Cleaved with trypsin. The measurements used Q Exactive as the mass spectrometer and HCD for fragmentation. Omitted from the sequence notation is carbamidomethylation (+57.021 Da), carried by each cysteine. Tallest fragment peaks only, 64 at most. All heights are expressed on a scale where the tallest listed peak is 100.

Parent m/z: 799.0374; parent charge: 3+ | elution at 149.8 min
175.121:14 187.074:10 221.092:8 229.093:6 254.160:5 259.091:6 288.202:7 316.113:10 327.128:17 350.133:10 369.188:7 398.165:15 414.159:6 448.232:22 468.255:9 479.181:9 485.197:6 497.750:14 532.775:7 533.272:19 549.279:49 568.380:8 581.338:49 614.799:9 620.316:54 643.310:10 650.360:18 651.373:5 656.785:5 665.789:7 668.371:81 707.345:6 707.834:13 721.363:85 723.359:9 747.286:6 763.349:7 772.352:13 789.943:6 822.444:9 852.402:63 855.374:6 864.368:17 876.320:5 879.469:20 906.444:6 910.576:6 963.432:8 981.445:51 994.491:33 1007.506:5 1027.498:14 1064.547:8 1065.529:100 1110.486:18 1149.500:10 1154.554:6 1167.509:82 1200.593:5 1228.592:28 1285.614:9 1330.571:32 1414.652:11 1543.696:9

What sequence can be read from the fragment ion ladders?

Precursor m/z = 799.0374, charge = 3+, neutral mass = 2394.090 Da.

The y-ion series, read from the C-terminus, with a start of 19.018 (water plus a proton):
y1 175.121: +156.103 = R
y2 288.202: +113.081 = L/I
y3 448.232: +160.030 = C(+57.02)
y4 549.279: +101.047 = T
y5 620.316: +71.037 = A
y6 721.363: +101.047 = T
y7 852.402: +131.039 = M
y8 981.445: +129.043 = E
y9 1110.486: +129.041 = E
y10 1167.509: +57.023 = G
y11 1330.571: +163.062 = Y
The gap from the last y ion to the whole peptide (MH+) is 1064.53, which corresponds to residues left unassigned

b series from the N-terminal end, starting value H+ (1.007):
b2 254.160: +253.153 = a gap (could be P + R, in either order)
b3 369.188: +115.028 = D
b4 468.255: +99.067 = V
b5 581.338: +113.083 = L/I
b6 668.371: +87.033 = S
b8 822.444: +154.073 = a gap (could be G + P, in either order)
b9 879.469: +57.025 = G
b10 994.491: +115.022 = maybe D
b11 1065.529: +71.038 = A
b12 1228.592: +163.063 = Y
b13 1285.614: +57.022 = G
b14 1414.652: +129.038 = E
b15 1543.696: +129.044 = E

Reading, N- to C-terminus: <253.153>DVLS<154.073>G<115.022>AYGEEMTATCLR (unresolved stretches are given as masses). Each L may be isoleucine.

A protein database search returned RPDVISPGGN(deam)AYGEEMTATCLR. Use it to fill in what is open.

- RP: calculated 253.154, observed 253.153
- PG: calculated 154.074, observed 154.073
- N(deam): calculated 115.027, observed 115.022
Peptide mass: 2394.094 Da (calculated).

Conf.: 99%
Peaks accounted for:
m/z 175.121: y1
m/z 221.092: YG internal
m/z 254.160: b2
m/z 259.091: EE internal
m/z 288.202: y2
m/z 316.113: GEE internal
m/z 327.128: PGGN(deam) internal
m/z 350.133: N(deam)AY internal
m/z 369.188: b3
m/z 398.165: PGGN(deam)A internal
m/z 448.232: y3
m/z 468.255: b4
m/z 497.750: b10 2+
m/z 533.272: b11 2+
m/z 549.279: y4
m/z 581.338: b5
m/z 614.799: b12 2+
m/z 620.316: y5
m/z 643.310: b13 2+
m/z 650.360: b6-H2O
m/z 656.785: y11-H2O 2+
m/z 665.789: y11 2+
m/z 668.371: b6
m/z 707.834: b14 2+
m/z 721.363: y6
m/z 763.349: b15-H2O 2+
m/z 772.352: b15 2+
m/z 822.444: b8
m/z 852.402: y7
m/z 864.368: y16 2+
m/z 879.469: b9
m/z 963.432: y8-H2O
m/z 981.445: y8
m/z 994.491: b10
m/z 1065.529: b11
m/z 1110.486: y9
m/z 1149.500: y10-H2O
m/z 1167.509: y10
m/z 1200.593: a12
m/z 1228.592: b12
m/z 1285.614: b13
m/z 1330.571: y11
m/z 1414.652: b14
m/z 1543.696: b15